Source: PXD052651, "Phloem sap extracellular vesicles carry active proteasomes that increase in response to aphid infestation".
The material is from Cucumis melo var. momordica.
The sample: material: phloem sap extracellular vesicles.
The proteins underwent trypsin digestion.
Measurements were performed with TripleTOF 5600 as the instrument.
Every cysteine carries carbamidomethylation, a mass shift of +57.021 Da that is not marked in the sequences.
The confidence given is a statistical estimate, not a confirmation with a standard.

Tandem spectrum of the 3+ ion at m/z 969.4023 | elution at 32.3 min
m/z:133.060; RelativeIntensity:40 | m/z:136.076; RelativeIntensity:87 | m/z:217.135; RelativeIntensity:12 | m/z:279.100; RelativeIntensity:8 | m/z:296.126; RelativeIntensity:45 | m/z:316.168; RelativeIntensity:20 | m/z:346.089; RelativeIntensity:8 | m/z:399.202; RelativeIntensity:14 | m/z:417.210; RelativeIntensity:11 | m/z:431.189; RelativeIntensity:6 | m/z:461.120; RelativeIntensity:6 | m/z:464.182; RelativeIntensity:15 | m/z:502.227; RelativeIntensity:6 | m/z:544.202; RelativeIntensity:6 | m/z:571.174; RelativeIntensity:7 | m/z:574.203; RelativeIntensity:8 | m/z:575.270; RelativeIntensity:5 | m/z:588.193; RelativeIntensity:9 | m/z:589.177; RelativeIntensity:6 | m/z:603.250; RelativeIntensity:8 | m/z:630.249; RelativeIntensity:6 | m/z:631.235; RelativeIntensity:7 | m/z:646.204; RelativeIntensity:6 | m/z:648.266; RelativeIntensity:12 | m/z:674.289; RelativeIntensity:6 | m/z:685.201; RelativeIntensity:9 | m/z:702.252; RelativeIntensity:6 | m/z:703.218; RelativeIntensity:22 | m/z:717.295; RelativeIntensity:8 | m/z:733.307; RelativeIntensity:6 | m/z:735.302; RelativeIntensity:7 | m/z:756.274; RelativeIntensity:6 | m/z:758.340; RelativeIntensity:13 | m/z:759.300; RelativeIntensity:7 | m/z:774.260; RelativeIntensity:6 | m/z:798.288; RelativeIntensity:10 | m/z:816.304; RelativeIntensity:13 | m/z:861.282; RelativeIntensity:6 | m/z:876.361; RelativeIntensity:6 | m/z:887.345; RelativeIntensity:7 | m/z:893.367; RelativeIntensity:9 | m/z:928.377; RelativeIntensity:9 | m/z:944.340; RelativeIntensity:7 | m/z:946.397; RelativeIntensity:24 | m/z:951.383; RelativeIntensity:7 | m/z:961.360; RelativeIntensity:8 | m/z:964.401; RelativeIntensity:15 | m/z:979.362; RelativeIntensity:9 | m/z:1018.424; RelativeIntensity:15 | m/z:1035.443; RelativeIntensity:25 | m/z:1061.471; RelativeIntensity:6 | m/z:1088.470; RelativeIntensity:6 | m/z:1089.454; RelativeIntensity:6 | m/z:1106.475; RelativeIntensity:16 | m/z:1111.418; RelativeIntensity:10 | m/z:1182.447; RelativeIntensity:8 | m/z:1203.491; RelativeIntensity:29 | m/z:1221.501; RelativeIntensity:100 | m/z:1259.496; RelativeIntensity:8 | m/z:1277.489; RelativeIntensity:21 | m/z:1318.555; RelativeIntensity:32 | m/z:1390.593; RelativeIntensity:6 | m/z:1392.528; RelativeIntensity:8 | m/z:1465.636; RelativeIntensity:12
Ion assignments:
* 133.060 = y1
* 296.126 = y2
* 1111.418 = y11
* 1182.447 = y12
* 464.182 = b4
* 648.266 = b6
* 735.302 = b7
* 893.367 = b9
* 964.401 = b10
* 1035.443 = b11
* 1106.475 = b12
* 1221.501 = b13
* 1318.555 = b14
* 1465.636 = b15
* 279.100 = y2-NH3
* 979.362 = y9-H2O
* 544.202 = b5-NH3
* 630.249 = b6-H2O
* 631.235 = b6-NH3
* 717.295 = b7-H2O
* 946.397 = b10-H2O
* 1018.424 = b11-NH3
* 1088.470 = b12-H2O
* 1089.454 = b12-NH3
* 1203.491 = b13-H2O
* 316.168 = int(PFA)
* 346.089 = int(DDD)
* 136.076 = imm Y
Sequence: FSDNPSSGTAAADPFATSAGGGADDDDLYN (90%)
Formula: C121H172N32O52
Intensity explained: 66%
Bonds covered: 14 of 29
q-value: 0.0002
Protein match: Cell division cycle protein 48-like protein (E5676_scaffold202G00210, A0A5A7VA04)
Position in protein: 778-807
Neutral mass: 2905.185 Da